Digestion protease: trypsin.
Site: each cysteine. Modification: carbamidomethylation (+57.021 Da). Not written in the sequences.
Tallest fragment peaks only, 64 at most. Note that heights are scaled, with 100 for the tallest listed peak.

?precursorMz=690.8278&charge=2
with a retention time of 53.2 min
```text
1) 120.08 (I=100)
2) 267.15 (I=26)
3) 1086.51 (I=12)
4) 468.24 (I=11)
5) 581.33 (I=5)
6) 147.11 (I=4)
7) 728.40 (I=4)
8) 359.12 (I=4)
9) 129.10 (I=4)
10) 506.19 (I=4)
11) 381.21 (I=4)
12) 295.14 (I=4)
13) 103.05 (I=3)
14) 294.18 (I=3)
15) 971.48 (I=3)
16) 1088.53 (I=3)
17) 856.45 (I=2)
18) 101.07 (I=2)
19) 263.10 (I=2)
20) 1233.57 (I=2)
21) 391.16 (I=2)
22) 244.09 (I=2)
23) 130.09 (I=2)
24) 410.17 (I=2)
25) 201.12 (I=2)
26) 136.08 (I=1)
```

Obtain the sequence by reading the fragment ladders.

The neutral mass is 1379.641 Da for the 2+ precursor at m/z 690.8278.

The y series goes from the C-terminus, and its starting value is water plus a proton (19.018):
y1 147.11: +128.09 = K
y2 294.18: +147.07 = F
y3 381.21: +87.03 = S
y4 468.24: +87.03 = S
y5 581.33: +113.09 = L/I
y6 728.40: +147.07 = F
y7 856.45: +128.05 = Q
y8 971.48: +115.03 = D
y9 1086.51: +115.03 = D
y10 1233.57: +147.06 = F
Step from the last y ion to MH+: 147.08 = F

We read the b series from the N-terminus, starting from a proton (1.007):
b2 295.14: +294.13 = maybe F + F
b3 410.17: +115.03 = D

The sequence assigned to this spectrum is FFDDQFISSFK, and its computed mass is 1379.640 Da. Note that the steps do not separate L from I.

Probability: 99%
Assigned peaks: 101.07 -> Imm-Q | 120.08 -> Imm-F | 129.10 -> y1-H2O | 130.09 -> y1-NH3 | 147.11 -> y1 | 201.12 -> internal IS | 244.09 -> internal DQ | 263.10 -> internal FD | 267.15 -> a2 | 294.18 -> y2 | 295.14 -> b2 | 359.12 -> internal DDQ | 381.21 -> y3 | 391.16 -> internal DQF | 410.17 -> b3 | 468.24 -> y4 | 506.19 -> internal FDDQ | 581.33 -> y5 | 728.40 -> y6 | 856.45 -> y7 | 971.48 -> y8 | 1086.51 -> y9 | 1233.57 -> y10